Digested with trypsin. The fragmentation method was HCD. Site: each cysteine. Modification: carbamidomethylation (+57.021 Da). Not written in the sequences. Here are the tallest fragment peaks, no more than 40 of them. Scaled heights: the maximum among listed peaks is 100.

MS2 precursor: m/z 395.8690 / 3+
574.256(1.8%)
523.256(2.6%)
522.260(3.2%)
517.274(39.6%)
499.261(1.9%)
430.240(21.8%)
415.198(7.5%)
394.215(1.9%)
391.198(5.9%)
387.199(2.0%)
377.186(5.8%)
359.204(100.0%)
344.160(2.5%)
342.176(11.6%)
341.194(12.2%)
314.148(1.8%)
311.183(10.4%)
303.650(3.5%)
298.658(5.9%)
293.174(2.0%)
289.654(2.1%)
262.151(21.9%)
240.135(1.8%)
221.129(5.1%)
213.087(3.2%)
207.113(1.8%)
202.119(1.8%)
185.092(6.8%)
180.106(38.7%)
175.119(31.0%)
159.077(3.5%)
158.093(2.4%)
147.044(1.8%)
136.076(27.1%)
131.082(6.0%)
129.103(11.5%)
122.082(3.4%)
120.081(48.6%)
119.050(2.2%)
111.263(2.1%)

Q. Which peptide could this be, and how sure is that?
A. YKETFSAPSR - high

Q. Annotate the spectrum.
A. 359.204 [y3]; 120.081 [imm F]; 517.274 [y5]; 180.106 [y3 2+]; 175.119 [y1]; 136.076 [imm Y]; 262.151 [y2]; 430.240 [y4]; 341.194 [y3-H2O]; 342.176 [y3-NH3]; 185.092 [int. PS]; 131.082 [int. SA-CO]; 159.077 [int. SA]; 522.260 [b4]; 158.093 [y1-NH3]; 499.261 [y5-H2O]; 207.113 [y4-NH3 2+]

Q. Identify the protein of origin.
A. Kinesin-like protein KIF14 (KIF14, Q15058), residues 196 to 205.

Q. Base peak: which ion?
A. The peak at m/z 359.204 belongs to y3, i.e. the last 3 residues (PSR), charge 1+.

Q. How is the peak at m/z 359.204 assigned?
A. Peak m/z 359.204 -> y3: the last 3 residues (PSR), charge 1+.

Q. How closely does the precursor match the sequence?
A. From the calculated m/z, 395.8681, an error of +2.2 ppm follows.